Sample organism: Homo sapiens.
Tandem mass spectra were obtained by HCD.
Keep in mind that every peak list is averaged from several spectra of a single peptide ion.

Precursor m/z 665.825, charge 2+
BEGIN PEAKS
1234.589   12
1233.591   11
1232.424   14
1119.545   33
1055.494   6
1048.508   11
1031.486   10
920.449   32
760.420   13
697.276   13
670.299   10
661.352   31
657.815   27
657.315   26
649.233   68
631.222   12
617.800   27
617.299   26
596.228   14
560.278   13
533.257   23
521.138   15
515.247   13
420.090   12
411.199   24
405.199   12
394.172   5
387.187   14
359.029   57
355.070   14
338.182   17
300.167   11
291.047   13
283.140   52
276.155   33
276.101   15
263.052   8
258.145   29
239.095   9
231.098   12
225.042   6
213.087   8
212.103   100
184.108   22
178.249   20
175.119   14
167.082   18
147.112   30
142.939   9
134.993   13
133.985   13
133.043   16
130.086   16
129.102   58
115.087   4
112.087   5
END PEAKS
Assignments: y1 = 147.112, y2 = 276.155, y3 = 405.199, y4 = 533.257, y5 = 661.352, y6 = 760.420, y7 = 920.449, y8 = 1048.508, y9 = 1119.545, y9^2+ = 560.278, y10 = 1233.591, y10^2+ = 617.299, b2 = 212.103, b3 = 283.140, b4 = 411.199, b6 = 670.299, b9 = 1055.494, y1-H2O = 129.102, y1-NH3 = 130.086, y2-H2O = 258.145, y3-H2O = 387.187, y4-H2O = 515.247, y8-NH3 = 1031.486, b4-NH3 = 394.172, a2 = 184.108, precursor-NH3^2+ = 657.315, imm(C(cam)) = 133.043, y10^2+ 13C = 617.800, precursor-NH3^2+ 13C = 657.815, y10 13C = 1234.589
Best candidate: PNAQC[Carbamidomethyl]VKQEEK [0.99]
Chemical formula: C54H91N17O20S | Calculated monoisotopic mass: 1329.6347 Da | Matched intensity: 64% | Bond coverage: 10 of 10 | Residues whose order the peaks leave open: none